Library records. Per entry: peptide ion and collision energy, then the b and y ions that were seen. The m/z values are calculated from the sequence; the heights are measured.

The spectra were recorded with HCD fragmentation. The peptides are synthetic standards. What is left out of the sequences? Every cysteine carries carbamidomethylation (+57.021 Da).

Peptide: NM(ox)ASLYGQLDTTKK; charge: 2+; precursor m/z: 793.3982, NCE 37
147.113(9) (y1)
262.086(100) (b2)
275.208(16) (y2)
333.123(25) (b3)
376.255(13) (y3)
420.155(13) (b4)
477.303(29) (y4)
527.282(2) (y9²⁺)
533.239(2) (b5)
592.330(21) (y5)
627.340(2) (y11²⁺)
705.414(18) (y6)
833.473(6) (y7)
890.494(46) (y8)
1053.557(43) (y9)
1166.642(17) (y10)
1253.674(23) (y11)
1324.711(18) (y12)

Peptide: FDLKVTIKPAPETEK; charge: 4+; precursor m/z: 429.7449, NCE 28
147.113(29) (y1)
189.105(2) (y3²⁺)
252.644(3) (b4²⁺)
263.103(32) (b2)
276.155(9) (y2)
302.153(47) (y5²⁺)
348.215(2) (b9³⁺)
352.703(3) (b6²⁺)
371.894(4) (b10³⁺)
376.187(7) (b3)
377.203(53) (y3)
386.198(54) (y7²⁺)
404.245(11) (b11³⁺)
447.259(2) (b12³⁺)
447.598(16) (y12³⁺)
450.245(23) (y8²⁺)
473.292(2) (b8²⁺)
485.292(41) (y13³⁺)
504.282(5) (b4)
506.246(23) (y4)
506.787(4) (y9²⁺)
521.818(4) (b9²⁺)
523.635(100) (y14³⁺)
557.337(55) (b10²⁺)
603.298(62) (y5)
605.863(1) (b11²⁺)
606.845(46) (y11²⁺)
670.893(22) (y12²⁺)
674.336(9) (y6)
704.398(7) (b6)
771.388(75) (y7)
817.482(7) (b7)
899.483(5) (y8)

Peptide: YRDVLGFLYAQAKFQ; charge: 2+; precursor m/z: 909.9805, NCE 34
147.076(20) (y1)
294.145(50) (y2)
320.172(10) (b2)
422.240(56) (y3)
426.224(11) (b7²⁺)
435.199(21) (b3)
482.766(21) (b8²⁺)
493.277(24) (y4)
534.267(13) (b4)
564.298(15) (b9²⁺)
599.816(8) (b10²⁺)
621.336(6) (y5)
647.351(24) (b5)
663.846(5) (b11²⁺)
692.373(10) (y6)
699.364(9) (b12²⁺)
704.373(16) (b6)
763.412(5) (b13²⁺)
828.449(26) (y14²⁺)
836.946(95) (b14²⁺)
851.441(60) (b7)
855.436(5) (y7)
964.525(100) (b8)
968.520(3) (y8)
1127.588(66) (b9)
1172.610(4) (y10)
1198.625(68) (b10)
1326.684(80) (b11)
1397.721(77) (b12)
1525.816(23) (b13)

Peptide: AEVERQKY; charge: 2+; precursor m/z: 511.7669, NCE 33
182.081(25) (y1)
201.087(87) (b2)
293.153(2) (b5²⁺)
300.155(6) (b3)
310.176(8) (y2)
362.193(2) (y5²⁺)
411.727(36) (y6²⁺)
421.230(5) (b7²⁺)
438.235(2) (y3)
476.248(16) (y7²⁺)
585.299(13) (b5)
594.336(25) (y4)
713.358(14) (b6)
723.378(57) (y5)
822.447(100) (y6)
841.453(18) (b7)
951.489(12) (y7)

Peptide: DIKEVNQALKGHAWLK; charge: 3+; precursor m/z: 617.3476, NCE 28
147.113(42) (y1)
229.118(25) (b2)
260.197(25) (y2)
414.217(8) (b7²⁺)
446.276(8) (y3)
486.256(17) (b4)
585.324(8) (b5)
633.359(17) (y11²⁺)
682.893(33) (y12²⁺)
702.883(17) (b13²⁺)
711.394(25) (y6)
747.415(100) (y13²⁺)
795.923(17) (b14²⁺)
811.462(100) (y14²⁺)
852.465(25) (b15²⁺)
952.573(8) (y8)

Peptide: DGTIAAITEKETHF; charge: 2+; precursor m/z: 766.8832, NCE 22
166.086(5) (y1)
274.103(23) (b3)
303.145(21) (y2)
387.187(13) (b4)
404.193(16) (y3)
458.225(17) (b5)
502.756(2) (y8²⁺)
529.262(26) (b6)
533.235(8) (y4)
538.275(3) (y9²⁺)
573.793(20) (y10²⁺)
630.335(20) (y11²⁺)
642.346(17) (b7)
661.330(15) (y5)
680.859(6) (y12²⁺)
684.344(100) (b13²⁺)
709.370(36) (y13²⁺)
743.393(6) (b8)
790.373(11) (y6)
891.421(43) (y7)
1000.531(3) (b10)
1004.505(28) (y8)
1075.542(31) (y9)
1129.573(9) (b11)
1146.579(30) (y10)
1230.621(11) (b12)

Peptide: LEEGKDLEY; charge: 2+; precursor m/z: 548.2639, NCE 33
182.081(100) (y1)
243.134(67) (b2)
311.124(3) (y2)
372.177(4) (b3)
557.293(4) (b5)
667.330(6) (y5)
672.320(47) (b6)
724.351(16) (y6)
785.404(12) (b7)
853.394(42) (y7)
914.447(11) (b8)
982.436(17) (y8)